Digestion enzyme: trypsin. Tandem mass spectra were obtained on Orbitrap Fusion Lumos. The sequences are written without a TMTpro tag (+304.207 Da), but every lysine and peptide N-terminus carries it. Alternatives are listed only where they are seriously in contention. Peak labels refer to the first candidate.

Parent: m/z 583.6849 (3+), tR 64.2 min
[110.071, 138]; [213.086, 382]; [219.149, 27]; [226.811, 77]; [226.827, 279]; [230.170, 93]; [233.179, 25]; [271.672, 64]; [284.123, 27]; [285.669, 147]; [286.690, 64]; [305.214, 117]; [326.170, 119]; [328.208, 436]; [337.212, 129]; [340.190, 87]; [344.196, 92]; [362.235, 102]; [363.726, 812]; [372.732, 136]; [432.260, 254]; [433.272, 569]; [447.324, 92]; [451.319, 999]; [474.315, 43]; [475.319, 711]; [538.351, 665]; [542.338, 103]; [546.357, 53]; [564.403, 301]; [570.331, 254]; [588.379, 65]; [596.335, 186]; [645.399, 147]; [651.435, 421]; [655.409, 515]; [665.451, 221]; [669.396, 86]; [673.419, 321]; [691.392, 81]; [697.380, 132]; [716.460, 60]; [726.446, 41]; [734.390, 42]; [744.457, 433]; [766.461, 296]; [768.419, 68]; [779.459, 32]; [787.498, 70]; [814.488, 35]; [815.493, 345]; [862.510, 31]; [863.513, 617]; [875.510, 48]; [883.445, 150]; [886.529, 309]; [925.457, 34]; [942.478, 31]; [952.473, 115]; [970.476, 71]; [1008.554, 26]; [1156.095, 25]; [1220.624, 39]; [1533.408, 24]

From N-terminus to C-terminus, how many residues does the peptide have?
Its length is 12 residues.

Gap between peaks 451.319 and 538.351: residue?
Gap of 87.032 observed, consistent with residue mass 87.032 for serine (S).

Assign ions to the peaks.
y1	451.319
b2	475.319
y2	538.351
y5	863.513
b4-H2O	655.409
b5	744.457
y3	651.435
int PD	213.086
b6	815.493
b4	673.419
b7	886.529
y4	766.461
y5^2	432.260
int PDL	326.170
intact tag	305.214
b1	362.235
a2	447.324
a6	787.498
a5	716.460
b5-H2O	726.446
int APD	284.123

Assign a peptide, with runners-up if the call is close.
GLPTAAAPDLSK
Assignment confidence: 99%
Not ruled out: none in contention
Likely also present: QHVPVFVTDEMVGHK (4+, m/z 583.57): b2 570.331, y2 588.379, y3 645.399, b3 669.396, y5 875.510, y8 1220.624